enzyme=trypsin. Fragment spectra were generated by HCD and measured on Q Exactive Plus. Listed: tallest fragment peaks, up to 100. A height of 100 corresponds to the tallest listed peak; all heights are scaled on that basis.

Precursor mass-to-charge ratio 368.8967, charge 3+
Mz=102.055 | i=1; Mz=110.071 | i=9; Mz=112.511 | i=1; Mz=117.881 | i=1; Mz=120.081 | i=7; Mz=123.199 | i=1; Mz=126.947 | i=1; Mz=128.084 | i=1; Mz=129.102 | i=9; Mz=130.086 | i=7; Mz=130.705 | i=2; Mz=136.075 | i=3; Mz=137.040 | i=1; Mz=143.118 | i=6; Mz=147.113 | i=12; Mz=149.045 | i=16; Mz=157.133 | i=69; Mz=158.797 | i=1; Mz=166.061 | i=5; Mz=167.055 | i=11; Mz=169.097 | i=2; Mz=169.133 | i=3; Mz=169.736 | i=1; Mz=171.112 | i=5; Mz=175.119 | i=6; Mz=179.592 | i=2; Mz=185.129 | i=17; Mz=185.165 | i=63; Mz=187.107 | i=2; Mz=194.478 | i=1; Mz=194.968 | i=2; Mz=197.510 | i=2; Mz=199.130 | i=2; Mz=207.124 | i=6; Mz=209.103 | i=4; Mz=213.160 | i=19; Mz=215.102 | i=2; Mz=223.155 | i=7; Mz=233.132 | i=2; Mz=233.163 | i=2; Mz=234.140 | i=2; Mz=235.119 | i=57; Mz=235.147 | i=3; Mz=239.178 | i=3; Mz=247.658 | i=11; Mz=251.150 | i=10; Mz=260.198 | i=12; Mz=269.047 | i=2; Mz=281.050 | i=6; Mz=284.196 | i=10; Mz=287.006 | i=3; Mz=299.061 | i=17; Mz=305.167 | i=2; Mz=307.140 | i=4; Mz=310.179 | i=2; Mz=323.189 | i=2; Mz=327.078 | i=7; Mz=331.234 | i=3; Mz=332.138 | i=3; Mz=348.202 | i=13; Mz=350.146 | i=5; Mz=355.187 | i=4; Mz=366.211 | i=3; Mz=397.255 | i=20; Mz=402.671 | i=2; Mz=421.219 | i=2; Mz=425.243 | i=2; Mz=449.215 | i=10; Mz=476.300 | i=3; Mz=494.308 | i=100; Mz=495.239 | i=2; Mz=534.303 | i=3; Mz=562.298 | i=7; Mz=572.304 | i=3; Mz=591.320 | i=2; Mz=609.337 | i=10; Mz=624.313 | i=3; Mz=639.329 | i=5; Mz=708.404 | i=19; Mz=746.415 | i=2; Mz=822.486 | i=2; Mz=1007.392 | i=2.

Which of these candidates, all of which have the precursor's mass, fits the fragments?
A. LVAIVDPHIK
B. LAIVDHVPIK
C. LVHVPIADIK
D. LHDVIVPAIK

A, that is, LVAIVDPHIK. How many b and y ions match? 10 for A, 4 for B, 3 for C and 4 for D.

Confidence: secure
Assignments: y4 at 494.308; internal AI-CO at 157.133; a2 at 185.165; internal PH at 235.119; y3 at 397.255; b2 at 213.160; y6 at 708.404; internal AI at 185.129; internal PHI at 348.202; y2 at 260.198; y1 at 147.113; y4²⁺ at 247.658; b3 at 284.196; internal VDPH at 449.215; y5 at 609.337; internal HI at 251.150; y1-H2O at 129.102; imm. H at 110.071; y1-NH3 at 130.086; internal HI-CO at 223.155; internal VA-CO at 143.118; internal PH-CO at 207.124; internal VA at 171.112; internal DPH at 350.146; y4-H2O at 476.300; y5-H2O at 591.320; internal VD at 215.102; y3²⁺ at 199.130; internal VD-CO at 187.107